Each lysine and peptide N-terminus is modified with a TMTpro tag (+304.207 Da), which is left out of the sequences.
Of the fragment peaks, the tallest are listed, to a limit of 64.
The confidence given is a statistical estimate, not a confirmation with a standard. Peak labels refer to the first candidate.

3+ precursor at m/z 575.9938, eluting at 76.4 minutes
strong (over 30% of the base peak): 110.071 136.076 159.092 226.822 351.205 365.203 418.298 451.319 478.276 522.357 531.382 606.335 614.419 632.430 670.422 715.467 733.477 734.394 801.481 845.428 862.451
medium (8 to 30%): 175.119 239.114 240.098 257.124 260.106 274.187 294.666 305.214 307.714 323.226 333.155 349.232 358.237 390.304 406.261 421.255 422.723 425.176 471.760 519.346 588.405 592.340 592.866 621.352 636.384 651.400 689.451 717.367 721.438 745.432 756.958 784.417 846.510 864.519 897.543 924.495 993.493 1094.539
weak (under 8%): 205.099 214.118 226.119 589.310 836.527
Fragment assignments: [(175.119, "y1"), (274.187, "y2"), (421.255, "y3"), (478.276, "y4"), (606.335, "y5"), (734.394, "y6"), (862.451, "y7"), (993.493, "y8"), (1094.539, "y9"), (418.298, "b1"), (531.382, "b2"), (632.430, "b3"), (733.477, "b4"), (864.519, "b5"), (589.310, "y5-17"), (717.367, "y6-17"), (845.428, "y7-17"), (614.419, "b3-18"), (715.467, "b4-18"), (846.510, "b5-18"), (390.304, "a1"), (836.527, "a5"), (205.099, "int(GF)"), (257.124, "int(QQ)"), (260.106, "int(MQ)"), (333.155, "int(QGF)"), (305.214, "whole tag")]
Suggested sequence: LLTTMQQQGFVR
Confidence: firm, 99%
Also possible: none in contention
Mods: only the fixed ones
Formula: C70[13C]7H129N19[15N]2O21S
Monoisotopic mass: 1724.9568 Da
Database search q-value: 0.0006

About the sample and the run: For digestion, trypsin was used. The spectra were recorded on Orbitrap Fusion Lumos.